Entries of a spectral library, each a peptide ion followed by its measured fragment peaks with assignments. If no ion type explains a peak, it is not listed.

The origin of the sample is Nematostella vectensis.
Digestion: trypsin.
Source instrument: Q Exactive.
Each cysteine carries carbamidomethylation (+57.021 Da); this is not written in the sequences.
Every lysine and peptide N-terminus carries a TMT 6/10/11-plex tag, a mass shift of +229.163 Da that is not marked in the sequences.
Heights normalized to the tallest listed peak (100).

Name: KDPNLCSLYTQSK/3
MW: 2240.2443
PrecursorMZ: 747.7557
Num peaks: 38
101.070 2 imm. Q
133.043 2 imm. C(cam)
136.075 7 imm. Y
212.102 2 internal PN
230.170 32 whole tag
294.217 2 b1^2+
376.275 16 y1
463.307 22 y2
559.432 3 a1
573.354 3 y3-18
574.339 4 y3-17
587.426 4 b1
591.365 17 y3
692.412 27 y4
702.453 100 b2
741.751 2 precursor-18^3+
837.467 3 y5-18
855.475 19 y5
885.553 4 a4
913.549 22 b4
968.557 5 y6
998.638 15 a5
1026.633 14 b5
1055.591 6 y7
1158.667 12 a6
1186.662 20 b6
1215.621 4 y8
1245.700 7 a7
1255.683 12 b7-18
1273.695 29 b7
1358.782 9 a8
1368.767 8 b8-18
1386.777 15 b8
1521.849 2 a9
1539.800 6 y11
1549.839 7 b9
1632.877 2 b10-18
1650.895 2 b10
Probability correct: 99%

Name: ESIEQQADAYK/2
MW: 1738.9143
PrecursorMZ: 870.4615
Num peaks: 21
230.169 100 whole tag
331.216 12 a1
359.211 28 b1
376.274 42 y1
531.331 13 a3
539.336 18 y2
559.326 18 b3
610.373 60 y3
688.368 29 b4
725.400 13 y4
796.436 20 y5
816.427 15 b5
924.494 12 y6
944.485 18 b6
1015.519 12 b7
1052.543 8 y7
1130.548 36 b8
1181.591 12 y8
1201.589 10 b9
1364.648 8 b10
1381.710 10 y10
Probability correct: 99%

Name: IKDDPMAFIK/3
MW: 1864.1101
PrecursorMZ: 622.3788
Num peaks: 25
120.081 5 imm. F
230.170 25 whole tag
300.137 2 internal PMA
315.258 2 a1
343.254 3 b1
350.759 1 b2^2+
376.275 18 y1
447.205 2 internal PMAF
489.359 10 y2
588.317 2 internal KDD
636.426 8 y3
707.463 7 y4
815.537 19 b3
838.502 2 y5
912.555 2 b4-18
930.564 100 b4
935.556 22 y6
1027.617 3 b5
1050.580 2 y7
1130.661 3 a6
1158.654 7 b6
1201.696 1 a7
1229.693 7 b7
1376.762 3 b8
1522.862 2 y9
Probability correct: 99%

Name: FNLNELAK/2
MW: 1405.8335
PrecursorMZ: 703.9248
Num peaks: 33
120.081 2 imm. F
200.139 2 internal NL-28
228.134 3 internal NL
230.169 100 whole tag
244.092 3 internal NE
349.243 18 a1
357.176 2 internal LNE
376.275 36 y1
377.237 26 b1
447.312 29 y2
463.285 7 a2
471.219 2 internal NLNE
491.280 33 b2
560.396 23 y3
576.369 15 a3
604.364 15 b3
671.427 3 y4-18
689.437 12 y4
690.409 3 a4
694.917 6 precursor-18^2+
718.406 15 b4
786.453 3 y5-17
803.479 21 y5
819.453 9 a5
830.423 2 b5-17
847.448 32 b5
916.563 9 y6
932.538 4 a6
943.508 2 b6-17
960.532 20 b6
1003.580 2 a7
1030.606 17 y7
1031.569 14 b7
Probability correct: 99%

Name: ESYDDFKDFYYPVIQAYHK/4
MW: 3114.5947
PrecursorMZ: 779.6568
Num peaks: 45
101.071 13 imm. Q
110.071 31 imm. H
120.081 33 imm. F
136.075 100 imm. Y
169.133 19 internal PV-28
197.128 24 internal PV
200.102 4 internal QA
230.169 42 whole tag
235.107 3 internal AY
242.149 8 internal IQ
261.122 4 internal YP
301.128 4 internal YH
310.211 6 internal PVI
313.186 4 internal IQA
359.212 7 b1
360.191 3 internal YPV
376.274 62 y1
446.243 4 b2
473.292 3 internal KD
495.322 5 y2-18
513.333 99 y2
609.306 4 b3
620.358 5 internal DFK
676.395 45 y3
724.332 13 b4
747.432 39 y4
839.358 21 b5
858.465 13 y5-17
875.489 19 y5
988.574 17 y6
1184.693 14 y8
1343.679 9 b7
1440.699 3 b8-18
1458.710 67 b8
1577.785 5 a9
1605.776 48 b9
1740.844 23 a10
1768.839 85 b10
1903.907 21 a11
1931.903 74 b11
2028.954 11 b12
2100.026 7 a13
2128.025 26 b13
2241.109 6 b14
2369.159 3 b15
Probability correct: 99%

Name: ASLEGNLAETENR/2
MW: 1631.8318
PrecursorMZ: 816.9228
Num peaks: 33
102.055 6 imm. E
112.087 15 imm. R-17
158.092 15 y1-17
175.119 58 y1
201.087 4 internal AE
213.087 6 internal ET-18
230.170 100 whole tag
231.097 7 internal ET
272.135 28 y2-17
273.212 34 a1
289.161 69 y2
301.207 49 b1
360.244 12 a2
388.238 48 b2
473.327 13 a3
501.322 22 b3
502.224 5 y4-17
519.251 36 y4
602.369 7 a4
630.364 31 b4
687.387 9 b5
719.330 10 y6
773.430 7 a6
801.428 42 b6
832.413 7 y7
886.514 5 a7
914.513 29 b7
985.550 20 b8
1003.477 26 y9
1114.597 11 b9
1132.518 10 y10
1245.605 6 y11
1332.637 11 y12
Probability correct: 99%